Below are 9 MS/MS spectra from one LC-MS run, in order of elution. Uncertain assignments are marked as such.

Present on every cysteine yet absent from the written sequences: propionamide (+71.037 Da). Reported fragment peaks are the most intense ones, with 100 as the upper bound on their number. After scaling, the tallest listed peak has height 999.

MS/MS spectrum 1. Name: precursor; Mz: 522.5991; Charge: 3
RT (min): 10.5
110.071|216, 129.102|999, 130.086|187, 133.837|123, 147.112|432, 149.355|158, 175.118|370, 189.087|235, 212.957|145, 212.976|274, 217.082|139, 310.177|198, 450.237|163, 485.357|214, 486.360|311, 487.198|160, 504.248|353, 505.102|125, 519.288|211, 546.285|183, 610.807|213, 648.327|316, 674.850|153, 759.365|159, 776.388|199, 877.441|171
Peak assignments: 175.118 y1; 189.087 a2; 217.082 b2; 450.237 y11+++; 519.288 y4; 546.285 y9++; 610.807 y10++; 648.327 y5; 674.850 y11++; 759.365 y6-NH3; 776.388 y6; 877.441 y7
Best hit: SEKETLTQEESKR as its M+1 isotope, 0.99
Mods: none | Share of listed intensity explained: 39% | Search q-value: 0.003

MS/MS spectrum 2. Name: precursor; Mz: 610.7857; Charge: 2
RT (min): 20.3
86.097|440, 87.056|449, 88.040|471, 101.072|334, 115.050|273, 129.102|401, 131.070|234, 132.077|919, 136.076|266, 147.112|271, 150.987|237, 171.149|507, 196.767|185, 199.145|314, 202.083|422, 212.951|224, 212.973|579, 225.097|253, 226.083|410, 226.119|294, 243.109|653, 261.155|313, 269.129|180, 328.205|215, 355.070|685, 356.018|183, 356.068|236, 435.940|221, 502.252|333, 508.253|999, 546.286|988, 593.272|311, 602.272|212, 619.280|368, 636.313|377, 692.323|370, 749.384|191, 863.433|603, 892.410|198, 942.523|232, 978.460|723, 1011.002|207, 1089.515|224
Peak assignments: 86.097 immonium L/I; 87.056 a1; 88.040 immonium D; 101.072 immonium Q; 129.102 y1-H2O; 147.112 y1; 225.097 b2-H2O; 226.083 b2-NH3; 243.109 b2; 261.155 y2; 508.253 y4; 602.272 prec-NH3++; 619.280 y5-NH3; 636.313 y5; 749.384 y6; 863.433 y7; 978.460 y8
Best hit: NQDNLQGW[+3.9949]NK, 0.90
Mods: oxidation to kynurenine on W8 | Share of listed intensity explained: 45% | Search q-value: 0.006

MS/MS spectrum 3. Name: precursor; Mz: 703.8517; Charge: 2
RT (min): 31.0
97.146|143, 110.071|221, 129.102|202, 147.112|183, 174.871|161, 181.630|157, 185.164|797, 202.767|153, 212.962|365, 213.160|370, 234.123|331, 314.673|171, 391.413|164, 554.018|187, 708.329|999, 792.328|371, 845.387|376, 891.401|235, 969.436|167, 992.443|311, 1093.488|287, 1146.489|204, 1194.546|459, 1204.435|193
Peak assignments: 185.164 a2; 213.160 b2; 792.328 y6; 891.401 y7; 992.443 y8; 1093.488 y9; 1194.546 y10
Best hit: VITTTVEETEQ[+0.9840]R, 0.80

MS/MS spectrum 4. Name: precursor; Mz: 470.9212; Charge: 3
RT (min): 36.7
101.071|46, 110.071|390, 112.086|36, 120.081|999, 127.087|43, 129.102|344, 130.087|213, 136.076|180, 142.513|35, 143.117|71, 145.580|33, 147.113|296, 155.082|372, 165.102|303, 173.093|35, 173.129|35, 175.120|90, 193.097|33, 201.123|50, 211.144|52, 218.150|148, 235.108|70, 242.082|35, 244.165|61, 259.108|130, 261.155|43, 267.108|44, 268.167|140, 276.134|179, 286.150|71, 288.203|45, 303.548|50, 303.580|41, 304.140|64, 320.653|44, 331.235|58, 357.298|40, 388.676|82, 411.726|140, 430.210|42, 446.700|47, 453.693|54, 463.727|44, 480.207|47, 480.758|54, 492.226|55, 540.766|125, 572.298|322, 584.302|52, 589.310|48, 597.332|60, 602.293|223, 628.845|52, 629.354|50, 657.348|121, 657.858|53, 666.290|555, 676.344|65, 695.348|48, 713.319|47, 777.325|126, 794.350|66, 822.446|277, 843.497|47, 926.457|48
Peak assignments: 101.071 immonium Q; 110.071 immonium H; 127.087 a2; 129.102 y1-H2O; 130.087 y1-NH3; 147.113 y1; 155.082 b2; 201.123 y2-NH3; 218.150 y2; 268.167 b3; 286.150 b6-H2O++; 331.235 y3; 411.726 y7++; 540.766 b10++; 572.298 y10++; 589.310 b6; 597.332 y5; 628.845 y11++; 657.348 y12++; 676.344 int PQHELA; 822.446 y7
Best hit: PGLPSHPQHELAK, 0.99
Mods: none | Share of listed intensity explained: 43% | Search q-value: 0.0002

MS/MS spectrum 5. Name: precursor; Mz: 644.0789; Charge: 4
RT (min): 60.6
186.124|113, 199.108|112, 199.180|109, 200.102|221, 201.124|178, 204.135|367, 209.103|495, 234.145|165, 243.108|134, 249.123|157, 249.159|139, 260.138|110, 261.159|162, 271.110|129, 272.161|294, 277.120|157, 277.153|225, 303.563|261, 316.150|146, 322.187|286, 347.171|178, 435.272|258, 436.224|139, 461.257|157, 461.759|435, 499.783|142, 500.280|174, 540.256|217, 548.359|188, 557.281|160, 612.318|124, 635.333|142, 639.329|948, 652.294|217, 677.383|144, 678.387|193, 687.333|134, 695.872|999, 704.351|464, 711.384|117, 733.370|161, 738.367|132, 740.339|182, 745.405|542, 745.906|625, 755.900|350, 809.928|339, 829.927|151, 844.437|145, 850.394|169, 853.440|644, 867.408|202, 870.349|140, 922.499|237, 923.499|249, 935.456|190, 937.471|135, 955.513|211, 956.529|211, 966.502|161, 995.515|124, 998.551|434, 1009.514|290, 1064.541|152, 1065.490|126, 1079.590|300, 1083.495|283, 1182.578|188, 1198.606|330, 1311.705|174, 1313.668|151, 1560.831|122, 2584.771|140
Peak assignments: 186.124 y2-H2O; 204.135 y2; 316.150 int SEV; 436.224 y4; 540.256 b4-NH3; 557.281 b4; 639.329 y12++; 652.294 y6; 687.333 b5-NH3; 695.872 y13++; 704.351 b5; 745.405 y14++; 745.906 y14++ isotope; 809.928 y15++; 844.437 y16-H2O++; 850.394 b6-NH3; 853.440 y16++; 867.408 b6; 995.515 b17-H2O++; 1064.541 y10; 1065.490 b8-H2O; 1083.495 b8; 1182.578 b9
Best hit: KWNQFYSEVLGRPTTLSETMGK as its M+1 isotope, 0.99
Mods: none | Share of listed intensity explained: 43% | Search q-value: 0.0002

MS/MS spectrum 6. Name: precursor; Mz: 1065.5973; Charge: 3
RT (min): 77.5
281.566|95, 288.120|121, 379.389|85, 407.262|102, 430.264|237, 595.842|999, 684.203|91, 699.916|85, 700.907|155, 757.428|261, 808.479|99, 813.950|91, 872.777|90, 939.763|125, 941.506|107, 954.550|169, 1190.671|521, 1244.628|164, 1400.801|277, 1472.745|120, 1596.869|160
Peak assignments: 288.120 b3; 407.262 int PVPL; 430.264 y4; 595.842 y12++; 700.907 y14++; 808.479 y8; 1190.671 y12; 1400.801 y14; 1596.869 prec++
Best hit: ATDIPSAPSPPPTPAPVPVPLPPSTPAPIPVSK as its M+2 isotope, 0.60

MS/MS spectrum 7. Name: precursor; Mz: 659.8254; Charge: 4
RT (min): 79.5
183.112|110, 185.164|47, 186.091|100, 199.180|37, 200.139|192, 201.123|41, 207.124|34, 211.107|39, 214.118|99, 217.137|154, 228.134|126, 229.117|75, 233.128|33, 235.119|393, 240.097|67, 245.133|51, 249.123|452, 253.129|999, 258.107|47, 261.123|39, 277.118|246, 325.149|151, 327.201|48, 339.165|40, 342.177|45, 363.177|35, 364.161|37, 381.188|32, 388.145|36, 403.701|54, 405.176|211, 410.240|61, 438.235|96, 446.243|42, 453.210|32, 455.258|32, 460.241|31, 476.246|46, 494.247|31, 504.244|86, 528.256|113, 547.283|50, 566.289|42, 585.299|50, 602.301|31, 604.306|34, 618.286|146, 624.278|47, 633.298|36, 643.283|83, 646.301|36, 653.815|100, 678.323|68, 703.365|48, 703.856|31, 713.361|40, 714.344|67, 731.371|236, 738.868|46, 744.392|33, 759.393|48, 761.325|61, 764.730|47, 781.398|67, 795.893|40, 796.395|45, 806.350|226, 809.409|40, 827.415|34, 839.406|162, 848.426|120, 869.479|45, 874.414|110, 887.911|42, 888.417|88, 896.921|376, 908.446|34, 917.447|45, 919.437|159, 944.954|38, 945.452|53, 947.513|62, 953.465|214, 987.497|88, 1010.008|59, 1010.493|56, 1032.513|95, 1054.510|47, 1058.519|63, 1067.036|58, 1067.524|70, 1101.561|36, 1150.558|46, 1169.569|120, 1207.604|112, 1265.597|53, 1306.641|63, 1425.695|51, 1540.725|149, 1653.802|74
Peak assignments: 200.139 int QV-CO; 201.123 int LD-CO; 214.118 int VN; 228.134 int QV; 229.117 int LD; 235.119 y2-H2O; 240.097 int EQ-H2O; 249.123 a2; 253.129 y2; 258.107 int EQ; 277.118 b2; 327.201 int VNL; 342.177 int QVN; 363.177 y3-H2O; 364.161 y3-NH3; 381.188 y3; 388.145 b3-NH3; 405.176 b3; 455.258 int QVNL; 476.246 a4; 504.244 b4; 528.256 y4; 618.286 b5; 643.283 y5; 653.815 y10++; 713.361 b6-H2O; 714.344 b6-NH3; 731.371 b6; 738.868 y12++; 795.893 y13++; 796.395 y13++ isotope; 806.350 y6; 839.406 y14++; 887.911 y15-H2O++; 888.417 y15-NH3++; 896.921 y15++; 919.437 y7; 944.954 y16-NH3++; 945.452 y16-NH3++ isotope; 953.465 y16++; 1010.008 y17++; 1032.513 y8; 1058.519 y18-NH3++; 1067.036 y18++; 1169.569 y9; 1306.641 y10
Best hit: FEQVNLLDSNAVHHIIYDFQPH, 0.99
Mods: none | Share of listed intensity explained: 66% | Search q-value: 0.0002

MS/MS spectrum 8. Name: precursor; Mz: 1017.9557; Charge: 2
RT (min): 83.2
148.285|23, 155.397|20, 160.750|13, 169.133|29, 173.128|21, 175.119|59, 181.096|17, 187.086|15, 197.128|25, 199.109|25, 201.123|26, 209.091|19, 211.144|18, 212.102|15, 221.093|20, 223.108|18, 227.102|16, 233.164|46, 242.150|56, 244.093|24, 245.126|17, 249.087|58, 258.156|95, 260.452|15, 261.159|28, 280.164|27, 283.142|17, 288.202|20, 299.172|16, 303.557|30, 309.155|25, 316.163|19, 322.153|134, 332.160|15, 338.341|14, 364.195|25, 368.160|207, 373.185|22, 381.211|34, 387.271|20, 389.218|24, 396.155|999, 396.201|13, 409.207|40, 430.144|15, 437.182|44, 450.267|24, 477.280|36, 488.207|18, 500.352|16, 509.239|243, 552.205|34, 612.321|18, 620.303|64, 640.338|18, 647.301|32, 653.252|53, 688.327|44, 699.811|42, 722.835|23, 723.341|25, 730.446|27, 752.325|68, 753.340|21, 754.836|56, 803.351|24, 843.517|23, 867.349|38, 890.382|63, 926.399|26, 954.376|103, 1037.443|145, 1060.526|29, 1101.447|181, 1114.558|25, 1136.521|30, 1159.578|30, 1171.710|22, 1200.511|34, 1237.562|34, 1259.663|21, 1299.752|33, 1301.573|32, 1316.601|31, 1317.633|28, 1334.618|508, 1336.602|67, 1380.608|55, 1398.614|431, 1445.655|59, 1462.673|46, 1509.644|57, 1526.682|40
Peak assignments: 173.128 int TV-CO; 175.119 y1; 181.096 int PT-H2O; 199.109 int PT; 201.123 int TV; 221.093 a2; 233.164 int FI-CO; 242.150 int IQ; 249.087 b2; 258.156 y2-CH4SO; 261.159 int FI; 322.153 y2; 368.160 a3; 373.185 y3-CH4SO; 389.218 int FIQ; 396.155 b3; 437.182 y3; 488.207 y4-CH4SO; 509.239 b4; 552.205 y4; 647.301 int PTVFSD; 653.252 y5; 688.327 y6-CH4SO; 699.811 y12++; 752.325 y6; 754.836 y13-H2O++; 803.351 y7-CH4SO; 867.349 y7; 890.382 y8-CH4SO; 954.376 y8; 1101.447 y9; 1136.521 y10-CH4SO; 1200.511 y10; 1237.562 y11-CH4SO; 1301.573 y11; 1334.618 y12-CH4SO; 1380.608 y12-H2O; 1398.614 y12; 1462.673 y13-CH4SO; 1509.644 y13-NH3; 1526.682 y13
Best hit: [+27.9949]-GYFIQPTVFSDVTDDM[+15.9949]R, 0.90
Mods: formylation on the N-terminus and oxidation on M16 | Share of listed intensity explained: 75% | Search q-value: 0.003

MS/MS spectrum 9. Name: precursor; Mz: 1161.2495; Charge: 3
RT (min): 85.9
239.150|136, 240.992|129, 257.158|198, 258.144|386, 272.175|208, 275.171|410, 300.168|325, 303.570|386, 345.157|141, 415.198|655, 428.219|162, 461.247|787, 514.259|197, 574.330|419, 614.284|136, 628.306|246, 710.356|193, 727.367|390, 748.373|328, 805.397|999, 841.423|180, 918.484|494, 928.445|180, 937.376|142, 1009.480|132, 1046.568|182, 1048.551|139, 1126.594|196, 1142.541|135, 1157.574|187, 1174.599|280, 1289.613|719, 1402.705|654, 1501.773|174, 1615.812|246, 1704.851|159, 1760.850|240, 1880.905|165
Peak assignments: 257.158 y2-H2O; 258.144 y2-NH3; 272.175 a2; 275.171 y2; 300.168 b2; 345.157 int LGC; 415.198 b3; 461.247 y3; 514.259 b4; 574.330 y4; 628.306 b5; 710.356 b6-NH3; 727.367 b6; 748.373 y5; 805.397 y6; 841.423 b7; 918.484 y7; 928.445 b8; 1126.594 b10; 1157.574 y9-NH3; 1174.599 y9; 1289.613 y10; 1402.705 y11; 1501.773 y12; 1615.812 y13; 1760.850 b16-NH3
Best hit: IWDVNVNSVVNTFTMGSNVLDQQLGCLWQK as its M+2 isotope, 0.85; or IWDVNVNSVVNTFTMGSN[+0.9840]VLDQQLGCLWQK as its M+1 isotope, 0.10
Mods: only the fixed ones | Share of listed intensity explained: 82% | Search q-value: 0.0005

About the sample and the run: The analysed material came from Bos taurus. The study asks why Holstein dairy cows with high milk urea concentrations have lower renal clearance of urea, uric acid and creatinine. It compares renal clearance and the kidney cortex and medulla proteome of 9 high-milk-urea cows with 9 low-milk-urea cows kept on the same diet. The protein sample was treated with trypsin for digestion. Analysis was carried out on Q Exactive HF.